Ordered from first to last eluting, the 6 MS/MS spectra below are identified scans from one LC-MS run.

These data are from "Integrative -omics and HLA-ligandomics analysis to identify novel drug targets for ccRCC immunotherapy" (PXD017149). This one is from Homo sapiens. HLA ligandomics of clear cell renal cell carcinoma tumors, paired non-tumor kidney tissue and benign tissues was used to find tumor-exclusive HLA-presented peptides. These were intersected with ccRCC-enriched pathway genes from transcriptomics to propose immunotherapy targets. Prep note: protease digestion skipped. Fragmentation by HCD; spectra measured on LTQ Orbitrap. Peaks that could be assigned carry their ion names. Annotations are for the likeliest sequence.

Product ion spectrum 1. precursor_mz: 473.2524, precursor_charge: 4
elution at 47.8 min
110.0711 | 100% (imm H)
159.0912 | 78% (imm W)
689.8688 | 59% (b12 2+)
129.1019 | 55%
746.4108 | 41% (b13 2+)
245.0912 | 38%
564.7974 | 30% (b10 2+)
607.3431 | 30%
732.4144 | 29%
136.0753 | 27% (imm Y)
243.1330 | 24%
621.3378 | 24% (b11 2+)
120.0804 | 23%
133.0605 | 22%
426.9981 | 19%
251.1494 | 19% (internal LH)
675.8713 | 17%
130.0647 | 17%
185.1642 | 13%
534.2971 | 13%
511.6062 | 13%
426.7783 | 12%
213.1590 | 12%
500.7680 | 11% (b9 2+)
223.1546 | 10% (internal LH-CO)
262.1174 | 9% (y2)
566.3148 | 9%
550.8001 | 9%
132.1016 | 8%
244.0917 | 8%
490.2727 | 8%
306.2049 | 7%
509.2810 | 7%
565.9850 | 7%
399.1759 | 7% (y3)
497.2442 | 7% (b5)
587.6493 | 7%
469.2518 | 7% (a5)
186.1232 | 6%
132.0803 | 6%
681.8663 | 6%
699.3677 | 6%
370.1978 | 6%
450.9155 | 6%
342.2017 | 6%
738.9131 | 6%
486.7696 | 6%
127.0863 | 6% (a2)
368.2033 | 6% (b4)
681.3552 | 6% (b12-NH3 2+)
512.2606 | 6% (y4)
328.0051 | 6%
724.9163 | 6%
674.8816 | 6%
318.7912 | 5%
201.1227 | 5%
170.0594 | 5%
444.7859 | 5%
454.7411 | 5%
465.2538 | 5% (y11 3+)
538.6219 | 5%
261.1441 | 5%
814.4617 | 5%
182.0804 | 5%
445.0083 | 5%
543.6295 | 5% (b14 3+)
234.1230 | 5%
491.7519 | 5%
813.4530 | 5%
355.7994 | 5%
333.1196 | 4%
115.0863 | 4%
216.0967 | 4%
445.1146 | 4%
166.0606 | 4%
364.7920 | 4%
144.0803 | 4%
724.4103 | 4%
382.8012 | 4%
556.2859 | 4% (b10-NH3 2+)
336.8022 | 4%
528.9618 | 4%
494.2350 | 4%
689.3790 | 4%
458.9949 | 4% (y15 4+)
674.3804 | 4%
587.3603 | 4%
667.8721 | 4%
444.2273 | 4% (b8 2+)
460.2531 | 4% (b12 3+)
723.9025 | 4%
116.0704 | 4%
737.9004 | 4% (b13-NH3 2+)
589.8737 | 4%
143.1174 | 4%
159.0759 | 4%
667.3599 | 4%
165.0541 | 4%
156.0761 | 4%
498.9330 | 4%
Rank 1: GPGREYRALQLHLHWG (prob. 99%)

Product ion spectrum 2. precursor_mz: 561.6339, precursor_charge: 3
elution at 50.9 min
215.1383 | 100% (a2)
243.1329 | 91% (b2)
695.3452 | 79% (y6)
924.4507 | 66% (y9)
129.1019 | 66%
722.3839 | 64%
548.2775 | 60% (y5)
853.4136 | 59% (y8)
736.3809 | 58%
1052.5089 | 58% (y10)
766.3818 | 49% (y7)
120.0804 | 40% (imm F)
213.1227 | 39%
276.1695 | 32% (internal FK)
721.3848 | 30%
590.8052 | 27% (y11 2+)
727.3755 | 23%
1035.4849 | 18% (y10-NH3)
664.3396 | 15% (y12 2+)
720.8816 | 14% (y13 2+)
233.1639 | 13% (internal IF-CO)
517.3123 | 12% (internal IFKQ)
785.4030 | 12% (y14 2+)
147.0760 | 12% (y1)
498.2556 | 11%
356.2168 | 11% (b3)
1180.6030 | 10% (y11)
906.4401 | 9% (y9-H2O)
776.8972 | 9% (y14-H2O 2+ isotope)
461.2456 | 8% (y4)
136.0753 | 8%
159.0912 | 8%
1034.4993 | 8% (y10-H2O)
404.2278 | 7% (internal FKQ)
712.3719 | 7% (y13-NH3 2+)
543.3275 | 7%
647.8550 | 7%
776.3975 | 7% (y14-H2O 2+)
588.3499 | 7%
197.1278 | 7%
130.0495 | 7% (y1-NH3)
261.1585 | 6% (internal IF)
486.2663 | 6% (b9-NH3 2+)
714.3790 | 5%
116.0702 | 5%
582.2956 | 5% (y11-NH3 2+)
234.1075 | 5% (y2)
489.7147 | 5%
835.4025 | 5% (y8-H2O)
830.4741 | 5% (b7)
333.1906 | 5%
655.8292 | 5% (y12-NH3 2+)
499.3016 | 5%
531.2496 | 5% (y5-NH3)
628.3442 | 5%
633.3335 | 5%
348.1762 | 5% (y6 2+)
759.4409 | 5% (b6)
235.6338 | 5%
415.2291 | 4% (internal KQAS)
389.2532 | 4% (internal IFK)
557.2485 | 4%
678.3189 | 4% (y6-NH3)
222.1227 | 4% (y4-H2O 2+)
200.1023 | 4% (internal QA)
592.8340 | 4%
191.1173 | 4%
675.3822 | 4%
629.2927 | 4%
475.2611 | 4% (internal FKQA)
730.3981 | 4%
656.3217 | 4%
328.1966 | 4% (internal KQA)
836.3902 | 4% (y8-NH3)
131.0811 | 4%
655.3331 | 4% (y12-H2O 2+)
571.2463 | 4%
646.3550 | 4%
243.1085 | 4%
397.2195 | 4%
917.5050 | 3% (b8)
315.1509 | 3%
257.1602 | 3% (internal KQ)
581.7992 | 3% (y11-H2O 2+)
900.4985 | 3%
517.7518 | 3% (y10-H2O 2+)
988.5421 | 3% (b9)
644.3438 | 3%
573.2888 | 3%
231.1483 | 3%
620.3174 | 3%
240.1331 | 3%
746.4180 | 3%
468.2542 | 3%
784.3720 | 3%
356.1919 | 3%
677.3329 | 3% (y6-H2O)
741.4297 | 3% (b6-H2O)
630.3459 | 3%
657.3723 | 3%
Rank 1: LEIFKQASAFSRASQ (prob. 99%)
Probable second peptide in the scan: GGQFLRAVAQRCPSPP [z=3] - 116.07 y1 | 213.12 y2 | 243.11 b3 | 730.40 b7 | 784.37 y7 | 900.50 b9

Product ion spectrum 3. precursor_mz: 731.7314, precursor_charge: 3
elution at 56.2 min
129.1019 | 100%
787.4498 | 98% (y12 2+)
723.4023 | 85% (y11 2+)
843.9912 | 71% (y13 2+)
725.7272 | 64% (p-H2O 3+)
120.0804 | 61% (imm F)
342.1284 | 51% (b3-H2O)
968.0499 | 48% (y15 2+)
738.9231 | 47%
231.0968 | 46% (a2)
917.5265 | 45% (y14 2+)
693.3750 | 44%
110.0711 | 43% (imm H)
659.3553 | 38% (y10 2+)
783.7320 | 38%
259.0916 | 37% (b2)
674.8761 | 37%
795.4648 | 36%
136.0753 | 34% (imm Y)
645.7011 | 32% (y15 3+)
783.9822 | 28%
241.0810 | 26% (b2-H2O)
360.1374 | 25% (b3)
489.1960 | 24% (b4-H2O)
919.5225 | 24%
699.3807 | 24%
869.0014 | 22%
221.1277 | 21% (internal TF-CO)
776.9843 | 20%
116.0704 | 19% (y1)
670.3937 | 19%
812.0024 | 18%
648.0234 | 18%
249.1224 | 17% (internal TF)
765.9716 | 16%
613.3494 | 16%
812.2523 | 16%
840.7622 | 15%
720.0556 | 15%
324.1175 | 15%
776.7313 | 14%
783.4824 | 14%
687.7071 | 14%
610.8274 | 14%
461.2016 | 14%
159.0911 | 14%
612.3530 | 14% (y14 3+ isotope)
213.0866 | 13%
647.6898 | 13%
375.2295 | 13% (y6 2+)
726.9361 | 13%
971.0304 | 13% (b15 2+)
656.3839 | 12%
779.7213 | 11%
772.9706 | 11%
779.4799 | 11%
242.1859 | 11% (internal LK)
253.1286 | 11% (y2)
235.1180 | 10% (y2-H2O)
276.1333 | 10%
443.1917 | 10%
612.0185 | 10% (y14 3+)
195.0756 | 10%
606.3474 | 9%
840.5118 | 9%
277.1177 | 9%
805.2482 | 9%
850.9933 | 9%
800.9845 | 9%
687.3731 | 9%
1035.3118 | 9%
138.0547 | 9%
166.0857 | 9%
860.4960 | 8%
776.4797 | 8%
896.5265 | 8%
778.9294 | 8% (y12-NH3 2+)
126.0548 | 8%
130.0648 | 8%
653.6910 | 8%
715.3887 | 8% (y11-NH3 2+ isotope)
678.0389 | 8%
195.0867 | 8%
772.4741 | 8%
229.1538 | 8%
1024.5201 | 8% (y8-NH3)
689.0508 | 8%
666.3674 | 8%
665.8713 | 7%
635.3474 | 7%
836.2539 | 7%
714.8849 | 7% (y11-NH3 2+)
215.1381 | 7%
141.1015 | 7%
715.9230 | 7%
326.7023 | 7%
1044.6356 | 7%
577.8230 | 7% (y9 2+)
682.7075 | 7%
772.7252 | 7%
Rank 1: EETFLKKYLYEIARRHP (prob. 99%)

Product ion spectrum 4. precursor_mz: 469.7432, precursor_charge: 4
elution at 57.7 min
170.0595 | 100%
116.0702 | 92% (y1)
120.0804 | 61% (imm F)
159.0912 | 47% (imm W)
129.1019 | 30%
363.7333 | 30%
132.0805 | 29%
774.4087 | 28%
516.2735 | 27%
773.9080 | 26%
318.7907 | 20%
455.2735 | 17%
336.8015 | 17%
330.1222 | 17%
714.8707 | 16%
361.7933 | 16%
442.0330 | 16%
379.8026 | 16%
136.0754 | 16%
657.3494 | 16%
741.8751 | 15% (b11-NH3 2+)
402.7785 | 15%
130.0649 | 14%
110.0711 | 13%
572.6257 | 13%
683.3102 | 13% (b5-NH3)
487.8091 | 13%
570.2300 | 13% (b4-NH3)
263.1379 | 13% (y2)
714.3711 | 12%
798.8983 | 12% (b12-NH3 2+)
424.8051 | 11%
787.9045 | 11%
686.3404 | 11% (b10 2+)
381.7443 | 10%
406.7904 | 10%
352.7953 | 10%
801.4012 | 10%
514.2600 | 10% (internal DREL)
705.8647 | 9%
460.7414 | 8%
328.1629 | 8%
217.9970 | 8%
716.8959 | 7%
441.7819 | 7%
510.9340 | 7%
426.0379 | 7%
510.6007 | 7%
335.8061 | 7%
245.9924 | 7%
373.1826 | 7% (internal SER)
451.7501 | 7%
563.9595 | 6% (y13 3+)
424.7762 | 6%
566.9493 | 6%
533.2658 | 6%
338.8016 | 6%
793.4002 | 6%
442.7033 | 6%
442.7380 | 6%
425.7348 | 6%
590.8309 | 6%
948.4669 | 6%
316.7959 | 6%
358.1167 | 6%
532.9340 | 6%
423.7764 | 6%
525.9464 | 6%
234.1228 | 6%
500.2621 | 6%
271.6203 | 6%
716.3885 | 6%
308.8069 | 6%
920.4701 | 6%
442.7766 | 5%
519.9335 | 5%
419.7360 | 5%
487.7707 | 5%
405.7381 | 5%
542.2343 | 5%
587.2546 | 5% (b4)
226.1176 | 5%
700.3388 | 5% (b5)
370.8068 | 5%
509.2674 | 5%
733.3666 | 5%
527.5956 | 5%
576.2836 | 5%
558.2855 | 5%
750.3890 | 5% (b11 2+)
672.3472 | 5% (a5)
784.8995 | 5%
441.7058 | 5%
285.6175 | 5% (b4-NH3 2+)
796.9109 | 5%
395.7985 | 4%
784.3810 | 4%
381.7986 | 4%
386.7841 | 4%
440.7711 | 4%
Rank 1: WDRELISERWKNFP (prob. 99%)

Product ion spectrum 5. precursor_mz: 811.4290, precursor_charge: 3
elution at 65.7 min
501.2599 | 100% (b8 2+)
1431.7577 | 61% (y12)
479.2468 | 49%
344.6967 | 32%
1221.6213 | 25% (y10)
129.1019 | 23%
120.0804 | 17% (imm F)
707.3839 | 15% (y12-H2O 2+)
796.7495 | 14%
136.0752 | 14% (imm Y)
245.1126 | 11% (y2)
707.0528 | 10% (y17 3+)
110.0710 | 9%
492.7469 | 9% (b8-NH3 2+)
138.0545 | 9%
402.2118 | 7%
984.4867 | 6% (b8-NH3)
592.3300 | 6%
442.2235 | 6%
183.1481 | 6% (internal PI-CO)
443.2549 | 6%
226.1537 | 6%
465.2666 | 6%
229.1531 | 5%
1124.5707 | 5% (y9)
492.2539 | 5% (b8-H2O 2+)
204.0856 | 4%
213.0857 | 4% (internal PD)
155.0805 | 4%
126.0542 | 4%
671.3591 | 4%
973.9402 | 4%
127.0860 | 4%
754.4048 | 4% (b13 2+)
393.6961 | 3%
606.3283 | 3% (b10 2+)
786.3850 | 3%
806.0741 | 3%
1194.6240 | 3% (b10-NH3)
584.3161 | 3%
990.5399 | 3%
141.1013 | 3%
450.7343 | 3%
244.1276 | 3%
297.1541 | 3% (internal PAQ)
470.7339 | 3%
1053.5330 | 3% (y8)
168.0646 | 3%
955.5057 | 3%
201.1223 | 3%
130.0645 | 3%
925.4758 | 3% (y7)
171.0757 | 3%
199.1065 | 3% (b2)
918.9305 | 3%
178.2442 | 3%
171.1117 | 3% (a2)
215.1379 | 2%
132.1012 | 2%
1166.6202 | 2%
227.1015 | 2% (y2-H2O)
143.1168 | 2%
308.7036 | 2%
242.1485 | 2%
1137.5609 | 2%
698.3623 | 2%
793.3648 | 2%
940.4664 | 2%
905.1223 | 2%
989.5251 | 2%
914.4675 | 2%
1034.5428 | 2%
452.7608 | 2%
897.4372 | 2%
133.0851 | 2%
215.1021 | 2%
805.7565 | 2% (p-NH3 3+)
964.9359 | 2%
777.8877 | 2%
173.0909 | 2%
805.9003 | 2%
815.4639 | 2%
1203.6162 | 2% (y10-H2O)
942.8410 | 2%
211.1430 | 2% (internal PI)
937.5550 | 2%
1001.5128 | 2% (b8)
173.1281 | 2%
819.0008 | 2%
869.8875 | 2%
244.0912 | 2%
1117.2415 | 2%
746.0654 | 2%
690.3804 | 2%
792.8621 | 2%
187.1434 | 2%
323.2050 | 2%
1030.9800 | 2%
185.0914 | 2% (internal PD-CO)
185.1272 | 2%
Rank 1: TPDIRRFDPIPAQYVRVYPE (prob. 90%)

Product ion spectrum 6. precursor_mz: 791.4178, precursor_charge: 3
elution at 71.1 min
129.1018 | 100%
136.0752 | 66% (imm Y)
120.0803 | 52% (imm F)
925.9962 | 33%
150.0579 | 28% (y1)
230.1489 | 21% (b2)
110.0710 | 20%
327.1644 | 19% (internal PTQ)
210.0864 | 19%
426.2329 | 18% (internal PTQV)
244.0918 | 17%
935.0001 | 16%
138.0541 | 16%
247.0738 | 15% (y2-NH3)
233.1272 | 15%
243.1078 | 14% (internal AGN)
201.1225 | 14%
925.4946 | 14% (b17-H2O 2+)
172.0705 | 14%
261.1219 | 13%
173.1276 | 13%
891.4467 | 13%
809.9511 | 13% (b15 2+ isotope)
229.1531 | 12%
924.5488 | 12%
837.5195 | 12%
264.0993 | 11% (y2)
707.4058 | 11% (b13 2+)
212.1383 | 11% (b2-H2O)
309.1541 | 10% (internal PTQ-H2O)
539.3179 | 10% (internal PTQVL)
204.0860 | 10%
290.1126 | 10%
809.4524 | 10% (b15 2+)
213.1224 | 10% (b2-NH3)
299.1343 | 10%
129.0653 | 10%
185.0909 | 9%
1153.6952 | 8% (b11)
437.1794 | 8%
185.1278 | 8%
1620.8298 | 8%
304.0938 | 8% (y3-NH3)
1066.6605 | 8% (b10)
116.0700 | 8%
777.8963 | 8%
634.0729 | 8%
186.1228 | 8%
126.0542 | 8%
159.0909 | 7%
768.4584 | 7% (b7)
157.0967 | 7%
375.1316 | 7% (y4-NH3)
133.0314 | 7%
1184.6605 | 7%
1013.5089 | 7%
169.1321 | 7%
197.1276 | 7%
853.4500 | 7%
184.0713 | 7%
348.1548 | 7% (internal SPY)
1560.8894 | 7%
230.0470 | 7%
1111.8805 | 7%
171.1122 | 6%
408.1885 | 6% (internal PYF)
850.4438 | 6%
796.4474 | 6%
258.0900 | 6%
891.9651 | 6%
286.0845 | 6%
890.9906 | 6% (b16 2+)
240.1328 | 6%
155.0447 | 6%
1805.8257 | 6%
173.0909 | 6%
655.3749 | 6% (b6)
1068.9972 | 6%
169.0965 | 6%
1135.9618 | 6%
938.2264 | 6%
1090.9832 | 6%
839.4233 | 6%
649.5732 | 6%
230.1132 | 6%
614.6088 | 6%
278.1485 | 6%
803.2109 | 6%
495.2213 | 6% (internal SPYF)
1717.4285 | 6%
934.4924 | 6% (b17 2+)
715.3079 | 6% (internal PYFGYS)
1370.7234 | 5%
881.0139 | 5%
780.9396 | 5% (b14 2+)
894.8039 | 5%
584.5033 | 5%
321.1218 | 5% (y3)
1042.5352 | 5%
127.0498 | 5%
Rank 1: TKPTQVLKGISPYFGYSIAGNM (prob. 98%)